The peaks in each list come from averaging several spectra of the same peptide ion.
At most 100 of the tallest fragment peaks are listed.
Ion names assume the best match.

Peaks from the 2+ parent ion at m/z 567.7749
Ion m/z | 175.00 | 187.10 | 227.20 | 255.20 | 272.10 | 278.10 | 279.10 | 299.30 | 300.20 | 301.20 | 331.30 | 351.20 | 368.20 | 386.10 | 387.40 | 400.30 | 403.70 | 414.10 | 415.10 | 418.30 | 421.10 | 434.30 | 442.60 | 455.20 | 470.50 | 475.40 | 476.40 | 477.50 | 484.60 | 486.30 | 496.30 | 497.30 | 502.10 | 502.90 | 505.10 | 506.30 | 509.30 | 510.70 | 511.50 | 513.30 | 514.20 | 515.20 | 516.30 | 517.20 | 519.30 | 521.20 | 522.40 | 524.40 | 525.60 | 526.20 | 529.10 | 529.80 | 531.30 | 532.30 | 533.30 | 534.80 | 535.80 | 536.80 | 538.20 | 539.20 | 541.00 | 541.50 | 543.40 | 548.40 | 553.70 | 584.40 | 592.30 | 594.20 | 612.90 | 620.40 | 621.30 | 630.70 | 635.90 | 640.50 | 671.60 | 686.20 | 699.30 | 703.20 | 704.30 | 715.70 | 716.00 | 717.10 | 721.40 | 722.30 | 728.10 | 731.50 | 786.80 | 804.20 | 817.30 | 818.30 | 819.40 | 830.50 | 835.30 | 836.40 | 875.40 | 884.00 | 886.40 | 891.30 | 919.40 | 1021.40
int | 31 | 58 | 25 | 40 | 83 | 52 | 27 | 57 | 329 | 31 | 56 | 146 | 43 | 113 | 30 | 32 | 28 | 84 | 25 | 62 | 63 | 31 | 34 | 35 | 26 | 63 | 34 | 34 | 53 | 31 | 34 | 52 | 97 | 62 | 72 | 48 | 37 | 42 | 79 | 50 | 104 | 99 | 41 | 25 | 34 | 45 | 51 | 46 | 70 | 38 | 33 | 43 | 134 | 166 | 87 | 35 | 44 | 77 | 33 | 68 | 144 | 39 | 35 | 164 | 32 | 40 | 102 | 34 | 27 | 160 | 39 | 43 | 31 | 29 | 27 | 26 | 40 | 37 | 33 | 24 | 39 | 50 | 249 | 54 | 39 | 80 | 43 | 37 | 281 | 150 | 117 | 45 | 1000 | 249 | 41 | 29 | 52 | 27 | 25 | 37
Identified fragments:
331.30: y3
418.30: y4
620.40: y6
721.40: y7
835.30: y8
1021.40: y9
300.20: b2
414.10: b3
891.30: b8
227.20: y2-NH3
817.30: y8-H2O
497.30: b4-H2O
584.40: b5-H2O
699.30: b6-H2O
272.10: a2
386.10: a3
415.10: b3 M+1
621.30: y6 M+1
722.30: y7 M+1
818.30: y8-H2O M+1
836.40: y8 M+1
Plausible peptides:
- LWNTSDSSPK | 0.99
Mods: none
Formula: C49H75N13O18
Intensity explained: 43%
Bonds covered: 7 of 9

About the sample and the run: Organism of origin: Schizosaccharomyces pombe. Fragmented by CID. Fragments were measured at unit resolution, so match them within 0.5 m/z.